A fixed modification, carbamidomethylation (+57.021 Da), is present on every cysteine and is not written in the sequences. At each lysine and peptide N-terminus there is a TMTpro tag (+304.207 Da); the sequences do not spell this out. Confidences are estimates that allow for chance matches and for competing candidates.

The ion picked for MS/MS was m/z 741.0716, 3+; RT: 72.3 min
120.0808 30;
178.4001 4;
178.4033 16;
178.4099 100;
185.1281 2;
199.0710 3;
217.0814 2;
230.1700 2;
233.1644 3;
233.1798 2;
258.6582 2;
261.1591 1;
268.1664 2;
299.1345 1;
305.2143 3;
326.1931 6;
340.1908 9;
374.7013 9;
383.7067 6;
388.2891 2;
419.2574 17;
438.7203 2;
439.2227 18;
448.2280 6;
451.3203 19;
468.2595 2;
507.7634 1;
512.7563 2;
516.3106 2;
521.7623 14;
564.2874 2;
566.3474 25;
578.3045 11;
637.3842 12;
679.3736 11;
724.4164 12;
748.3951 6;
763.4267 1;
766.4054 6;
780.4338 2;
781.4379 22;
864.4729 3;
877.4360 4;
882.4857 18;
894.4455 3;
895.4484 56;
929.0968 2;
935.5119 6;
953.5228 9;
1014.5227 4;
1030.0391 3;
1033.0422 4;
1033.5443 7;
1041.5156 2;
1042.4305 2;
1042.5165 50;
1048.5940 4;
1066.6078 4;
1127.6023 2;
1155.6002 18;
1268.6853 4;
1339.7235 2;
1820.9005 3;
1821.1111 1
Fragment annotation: y1 451.3203 | y2 566.3474 | y3 637.3842 | y4 724.4164 | y5 781.4379 | y6 882.4857 | y7 953.5228 | y8 1066.6078 | b1 419.2574 | b2 516.3106 | b3 679.3736 | b4 766.4054 | b5 895.4484 | b6 1042.5165 | b7 1155.6002 | b8 1268.6853 | b9 1339.7235 | y5-H2O 763.4267 | y6-H2O 864.4729 | y7-H2O 935.5119 | y7-H2O^2 468.2595 | y8-H2O 1048.5940 | b4-H2O 748.3951 | b5-H2O 877.4360 | a6 1014.5227 | a7 1127.6023 | internal-LA 185.1281 | internal-SE-H2O 199.0710 | internal-SE 217.0814 | internal-FI-CO 233.1644 | internal-FI 261.1591 | imm(F) 120.0808 | tag ion 305.2143
Peptide matches:
  NPYSEFILATGSADK 0.99
Error: +0.3 ppm
Share of listed intensity explained: 59%
Backbone bonds with an ion: 14 of 14
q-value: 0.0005
Precursor neutral mass: 2220.193 Da
Cleavage: one end was not made by the enzyme

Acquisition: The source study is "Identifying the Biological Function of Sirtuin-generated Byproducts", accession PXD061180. The sample was obtained from Homo sapiens. Experimental condition: strain: HCT116; material: cell lysate; extract: soluble fraction after 48-58 °C heat gradient; multiplexed treatments: water control, O-acetyl-ADP-ribose, ADP-ribose, nicotinamide, NAD, AMP (1 mM each). Proteins were proteolysed with trypsin. Note that the data were acquired on Orbitrap Fusion Lumos with HCD fragmentation.